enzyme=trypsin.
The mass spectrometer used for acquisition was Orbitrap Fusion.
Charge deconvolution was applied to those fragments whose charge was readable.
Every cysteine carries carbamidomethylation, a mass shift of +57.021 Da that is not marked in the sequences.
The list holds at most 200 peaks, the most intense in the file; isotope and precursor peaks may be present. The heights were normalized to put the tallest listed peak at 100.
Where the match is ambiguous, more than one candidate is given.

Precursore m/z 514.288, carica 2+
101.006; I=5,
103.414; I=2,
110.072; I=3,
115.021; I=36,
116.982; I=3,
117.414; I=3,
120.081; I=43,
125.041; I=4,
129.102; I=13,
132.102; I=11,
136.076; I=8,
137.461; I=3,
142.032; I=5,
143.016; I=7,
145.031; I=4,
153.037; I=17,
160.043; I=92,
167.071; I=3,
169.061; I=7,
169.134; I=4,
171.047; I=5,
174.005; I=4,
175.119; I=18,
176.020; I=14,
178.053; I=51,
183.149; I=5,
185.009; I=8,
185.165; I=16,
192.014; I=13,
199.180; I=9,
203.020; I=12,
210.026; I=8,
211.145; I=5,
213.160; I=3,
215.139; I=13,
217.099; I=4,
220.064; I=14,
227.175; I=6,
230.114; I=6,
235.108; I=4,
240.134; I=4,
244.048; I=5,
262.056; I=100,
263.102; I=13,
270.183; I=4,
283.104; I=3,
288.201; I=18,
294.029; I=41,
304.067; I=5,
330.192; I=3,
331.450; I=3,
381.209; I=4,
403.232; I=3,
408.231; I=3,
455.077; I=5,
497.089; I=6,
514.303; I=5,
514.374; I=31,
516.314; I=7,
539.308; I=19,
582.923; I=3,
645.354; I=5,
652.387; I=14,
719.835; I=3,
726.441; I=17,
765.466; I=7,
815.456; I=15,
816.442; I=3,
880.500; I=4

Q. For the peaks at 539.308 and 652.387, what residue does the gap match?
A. The two peaks differ by 113.079; this matches leucine or isoleucine (L/I), residue mass 113.084.

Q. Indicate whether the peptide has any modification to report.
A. None.

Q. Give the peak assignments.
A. 175.119: y1; 288.201: y2; 539.308: y4; 652.387: y5; 765.466: y6; 880.500: y7; 263.102: b2; 408.231: y3-17; 235.108: a2; 110.072: H immonium; 120.081: F immonium

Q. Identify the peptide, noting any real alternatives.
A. FDLLNHLR 99%

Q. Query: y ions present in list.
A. y1, y2, y4, y5, y6 and y7.

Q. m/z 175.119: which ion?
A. The signal at m/z 175.119 corresponds to y1, namely the last residue (R), charge 1+.

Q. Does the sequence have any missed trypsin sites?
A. Missed sites: 0.